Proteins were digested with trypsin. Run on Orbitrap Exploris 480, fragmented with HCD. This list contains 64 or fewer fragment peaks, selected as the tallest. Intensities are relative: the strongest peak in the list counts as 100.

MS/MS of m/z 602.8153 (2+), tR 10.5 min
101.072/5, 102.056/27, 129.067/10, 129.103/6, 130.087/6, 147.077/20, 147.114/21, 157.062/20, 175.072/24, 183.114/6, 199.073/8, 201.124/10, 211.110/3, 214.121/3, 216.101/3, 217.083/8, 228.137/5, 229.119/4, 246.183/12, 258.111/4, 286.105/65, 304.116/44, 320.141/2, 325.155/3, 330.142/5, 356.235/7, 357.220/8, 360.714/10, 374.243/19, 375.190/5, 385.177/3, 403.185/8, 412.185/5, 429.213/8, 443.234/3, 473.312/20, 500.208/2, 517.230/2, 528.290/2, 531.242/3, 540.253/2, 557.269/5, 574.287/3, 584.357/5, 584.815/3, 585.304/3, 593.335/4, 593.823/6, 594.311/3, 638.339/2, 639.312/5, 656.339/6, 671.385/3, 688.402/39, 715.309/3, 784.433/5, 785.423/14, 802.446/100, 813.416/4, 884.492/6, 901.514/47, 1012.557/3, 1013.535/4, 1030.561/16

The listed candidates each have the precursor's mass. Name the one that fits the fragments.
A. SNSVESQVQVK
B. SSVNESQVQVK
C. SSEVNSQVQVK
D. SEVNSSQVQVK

Answer: C
Series b and y, matched ions: 6 for A, 8 for B, 12 for C and 7 for D.

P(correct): 99%
Annotated peaks: 147.114 -> y1, 246.183 -> y2, 374.243 -> y3, 473.312 -> y4, 688.402 -> y6, 802.446 -> y7, 901.514 -> y8, 1030.561 -> y9, 175.072 -> b2, 304.116 -> b3, 403.185 -> b4, 517.230 -> b5, 129.103 -> y1-H2O, 130.087 -> y1-NH3, 784.433 -> y7-H2O, 785.423 -> y7-NH3, 884.492 -> y8-NH3, 1012.557 -> y9-H2O, 1013.535 -> y9-NH3, 157.062 -> b2-H2O, 286.105 -> b3-H2O, 385.177 -> b4-H2O, 147.077 -> a2, 375.190 -> a4, 199.073 -> internal-SE-H2O, 201.124 -> internal-EV-CO, 211.110 -> internal-EV-H2O, 214.121 -> internal-VN, 216.101 -> internal-SQ, 217.083 -> internal-SE, 228.137 -> internal-QV, 229.119 -> internal-EV, 330.142 -> internal-NSQ, 429.213 -> internal-VNSQ, 101.072 -> immonium Q, 102.056 -> immonium E